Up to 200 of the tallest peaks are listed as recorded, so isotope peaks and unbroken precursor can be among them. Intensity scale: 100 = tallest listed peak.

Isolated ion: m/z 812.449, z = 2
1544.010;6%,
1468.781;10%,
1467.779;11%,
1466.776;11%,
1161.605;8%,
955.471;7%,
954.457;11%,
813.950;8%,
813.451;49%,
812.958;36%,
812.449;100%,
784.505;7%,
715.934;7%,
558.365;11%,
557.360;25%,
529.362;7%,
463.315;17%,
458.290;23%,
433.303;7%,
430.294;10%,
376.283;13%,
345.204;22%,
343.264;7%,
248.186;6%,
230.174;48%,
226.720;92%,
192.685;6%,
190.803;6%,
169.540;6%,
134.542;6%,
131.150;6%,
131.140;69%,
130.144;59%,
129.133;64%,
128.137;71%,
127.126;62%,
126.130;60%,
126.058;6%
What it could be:
1. [TMT6plex]-DLVISEC[Carbamidomethyl]DSK[TMT6plex], 99%
Modifications: a TMT 6/10/11-plex tag on the N-terminus, carbamidomethylation on C7 and a TMT 6/10/11-plex tag on K10
Molecular formula: C63[13C]8H120N14[15N]2O24S
Monoisotopic mass: 1622.8591 Da
Cleavages seen: 6 of 9
Precursor neutral mass: 1622.883 Da
Peak identities: 376.283 y1 | 463.315 y2 | 954.457 y6 | 345.204 b1 | 458.290 b2 | 557.360 b3 | 430.294 a2 | 529.362 a3 | 812.449 parent++ | 230.174 whole tag | 126.130 reporter ion | 127.126 reporter ion | 128.137 reporter ion | 129.133 reporter ion | 130.144 reporter ion | 131.140 reporter ion | 131.150 reporter ion | 558.365 b3 iso1 | 812.958 parent++ iso1 | 813.451 parent++ iso2 | 813.950 parent++ iso3 | 955.471 y6 iso1

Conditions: Organism: Arabidopsis thaliana. Digestion: trypsin. Instrument: Q Exactive, HCD.